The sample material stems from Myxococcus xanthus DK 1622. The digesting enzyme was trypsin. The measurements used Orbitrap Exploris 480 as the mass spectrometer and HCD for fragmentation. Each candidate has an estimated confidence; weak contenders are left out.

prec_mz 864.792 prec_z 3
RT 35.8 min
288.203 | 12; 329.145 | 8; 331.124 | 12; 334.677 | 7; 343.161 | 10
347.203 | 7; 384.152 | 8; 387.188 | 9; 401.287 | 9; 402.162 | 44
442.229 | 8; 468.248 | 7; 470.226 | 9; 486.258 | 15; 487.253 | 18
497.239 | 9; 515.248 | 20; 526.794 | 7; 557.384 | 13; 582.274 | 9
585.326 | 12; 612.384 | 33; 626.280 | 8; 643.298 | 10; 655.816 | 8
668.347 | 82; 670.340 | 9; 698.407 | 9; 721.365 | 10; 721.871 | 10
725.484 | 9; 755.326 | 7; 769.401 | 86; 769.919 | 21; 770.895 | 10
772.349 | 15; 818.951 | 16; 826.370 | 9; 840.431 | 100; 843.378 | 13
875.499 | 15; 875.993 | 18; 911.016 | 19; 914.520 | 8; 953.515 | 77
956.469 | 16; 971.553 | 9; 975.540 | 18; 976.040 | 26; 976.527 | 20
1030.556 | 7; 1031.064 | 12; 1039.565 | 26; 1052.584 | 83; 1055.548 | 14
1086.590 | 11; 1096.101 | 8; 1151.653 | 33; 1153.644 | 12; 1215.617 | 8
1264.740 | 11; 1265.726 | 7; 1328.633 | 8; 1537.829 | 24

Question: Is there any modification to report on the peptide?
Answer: None.

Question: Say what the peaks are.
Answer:
840.431  y8+
769.401  y7+
1052.584  y10+
668.347  y6+
953.515  y9+
402.162  b4+
1151.653  y11+
1039.565  y20++
976.040  y19++ 13C
1537.829  y15+
515.248  b5+
911.016  y18++
487.253  a5+
875.993  y17++ 13C
975.540  y19++
818.951  y16++
956.469  b9+
772.349  b7+
875.499  y17++
1055.548  b10+
843.378  b8+
1031.064  y20-NH3++
331.124  int TND
1264.740  y12+
343.161  int NDL
643.298  b6+
497.239  b5-H2O+
387.188  int GSEL
826.370  b8-NH3+
329.145  int QEA
442.229  int LQEA
384.152  b4-H2O+
626.280  b6-NH3+
1328.633  b13+
1096.101  y21++
755.326  b7-NH3+
1030.556  y20-H2O++
526.794  y10++
334.677  y6++
347.203  y3+

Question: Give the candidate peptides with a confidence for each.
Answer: ATNDLQEALVGSELVVLATPSHATR [very high]

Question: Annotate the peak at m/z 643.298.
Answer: Peak m/z 643.298 -> b6+: the first 6 residues (ATNDLQ), charge 1+.

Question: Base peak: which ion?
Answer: That peak, m/z 840.431, is y8+: the last 8 residues (ATPSHATR), charge 1+.